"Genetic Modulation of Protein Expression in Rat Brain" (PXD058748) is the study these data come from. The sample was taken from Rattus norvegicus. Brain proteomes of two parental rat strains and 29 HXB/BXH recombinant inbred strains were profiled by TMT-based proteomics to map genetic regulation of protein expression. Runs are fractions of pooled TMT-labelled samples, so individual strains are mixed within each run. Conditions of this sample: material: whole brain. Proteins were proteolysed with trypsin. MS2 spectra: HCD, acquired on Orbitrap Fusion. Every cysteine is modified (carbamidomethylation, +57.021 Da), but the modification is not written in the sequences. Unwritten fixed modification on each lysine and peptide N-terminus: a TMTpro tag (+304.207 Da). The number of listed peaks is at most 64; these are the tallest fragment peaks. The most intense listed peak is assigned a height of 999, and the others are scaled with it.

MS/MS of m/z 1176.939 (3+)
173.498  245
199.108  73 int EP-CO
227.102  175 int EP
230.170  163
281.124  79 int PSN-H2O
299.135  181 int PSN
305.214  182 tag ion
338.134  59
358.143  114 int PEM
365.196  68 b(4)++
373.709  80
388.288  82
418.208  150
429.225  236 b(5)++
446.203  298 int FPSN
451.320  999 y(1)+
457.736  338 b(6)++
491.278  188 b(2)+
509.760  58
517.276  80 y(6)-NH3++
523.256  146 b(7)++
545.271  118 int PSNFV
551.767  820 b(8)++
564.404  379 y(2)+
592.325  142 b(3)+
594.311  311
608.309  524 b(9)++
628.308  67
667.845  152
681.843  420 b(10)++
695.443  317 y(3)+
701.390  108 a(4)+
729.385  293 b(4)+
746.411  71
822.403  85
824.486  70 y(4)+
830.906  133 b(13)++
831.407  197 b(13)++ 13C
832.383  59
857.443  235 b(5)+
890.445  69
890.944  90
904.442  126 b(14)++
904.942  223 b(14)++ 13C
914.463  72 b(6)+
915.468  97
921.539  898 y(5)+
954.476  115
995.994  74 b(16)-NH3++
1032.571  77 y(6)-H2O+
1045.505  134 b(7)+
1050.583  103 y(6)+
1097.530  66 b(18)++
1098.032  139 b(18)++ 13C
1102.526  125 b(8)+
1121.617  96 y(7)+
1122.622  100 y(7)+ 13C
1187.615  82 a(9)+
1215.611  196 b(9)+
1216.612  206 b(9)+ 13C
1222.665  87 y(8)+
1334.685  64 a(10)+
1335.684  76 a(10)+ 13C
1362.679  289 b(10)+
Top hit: GETHQGMGLFPSNFVTADLTAEPEMIK
Confidence in the match: secure, 99%
Competing matches: none
Calculated monoisotopic mass: 3527.7926 Da | Cleavages seen: 20 of 26 | Protein: RCG55706 (Stam, A0A0G2K9W6) | Neutral mass: 3527.795 Da | Stretches of unproven order: G1-E2, P11-N13, V15-D18